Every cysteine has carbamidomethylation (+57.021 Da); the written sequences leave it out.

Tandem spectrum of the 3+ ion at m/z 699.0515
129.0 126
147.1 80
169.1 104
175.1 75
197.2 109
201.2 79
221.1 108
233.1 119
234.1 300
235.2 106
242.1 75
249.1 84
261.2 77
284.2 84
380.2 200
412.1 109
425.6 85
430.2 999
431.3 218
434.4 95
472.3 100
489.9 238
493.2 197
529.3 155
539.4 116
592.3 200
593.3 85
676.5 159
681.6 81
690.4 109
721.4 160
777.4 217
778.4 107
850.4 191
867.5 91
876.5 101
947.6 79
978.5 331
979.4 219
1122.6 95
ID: LEHLVEEQVAAVTFVPVSK
Estimated probability: 99%
Next best: n/a
Modified residues: none
Share of listed intensity explained: 71%
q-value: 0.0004
From protein: Selenocysteine lyase (SCLY, Q96I15)
Residues: 152-170
Species: Homo sapiens
Specificity: one end was not made by the enzyme
Assigned peaks: 129.0: y1-H2O+; 147.1: y1+; 234.1: y2+; 380.2: b3+; 430.2: y4+; 431.3: y4+ isotope; 489.9: b8++; 493.2: b4+; 529.3: y5+; 539.4: b9++; 592.3: b5+; 593.3: b5+ isotope; 676.5: y6+; 721.4: b6+; 777.4: y7+; 778.4: y7+ isotope; 850.4: b7+; 876.5: y8+; 947.6: y9+; 978.5: b8+; 979.4: b8+ isotope

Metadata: Sample origin: Homo sapiens. Proteins were cut into peptides with trypsin. MS2 spectra: HCD, acquired on Q Exactive HF. Expect fragment mass errors of up to 0.5 m/z.